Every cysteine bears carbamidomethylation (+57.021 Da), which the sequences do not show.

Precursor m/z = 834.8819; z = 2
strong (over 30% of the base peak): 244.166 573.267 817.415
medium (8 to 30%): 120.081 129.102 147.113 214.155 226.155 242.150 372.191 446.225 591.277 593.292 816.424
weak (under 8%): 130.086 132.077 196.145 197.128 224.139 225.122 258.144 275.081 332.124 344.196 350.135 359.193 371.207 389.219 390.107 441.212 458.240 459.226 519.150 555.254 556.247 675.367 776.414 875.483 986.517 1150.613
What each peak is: 147.113 [y1], 675.367 [y6], 776.414 [y7], 875.483 [y8], 1150.613 [y10], 275.081 [b2], 390.107 [b3], 519.150 [b4], 129.102 [y1-H2O], 130.086 [y1-NH3], 258.144 [y2-H2O], 986.517 [y9-NH3], 120.081 [immonium F]
Assignment: NCDEFQVTGKDVEK - probable
Modified residues: only the fixed ones
Precursor error: +1.9 ppm
Explained intensity: 17%
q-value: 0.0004
From protein: Aconitate hydratase (LOC100842898, I1HA00)
Position in protein: 148-161
Observed mass: 1667.749 Da

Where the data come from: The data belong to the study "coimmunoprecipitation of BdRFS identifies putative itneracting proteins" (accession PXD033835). The analysed material came from Brachypodium distachyon. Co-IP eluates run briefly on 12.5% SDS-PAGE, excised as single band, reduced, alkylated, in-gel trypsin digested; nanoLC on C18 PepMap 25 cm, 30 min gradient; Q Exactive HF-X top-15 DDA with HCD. Proteins were digested with trypsin. Fragmentation: HCD.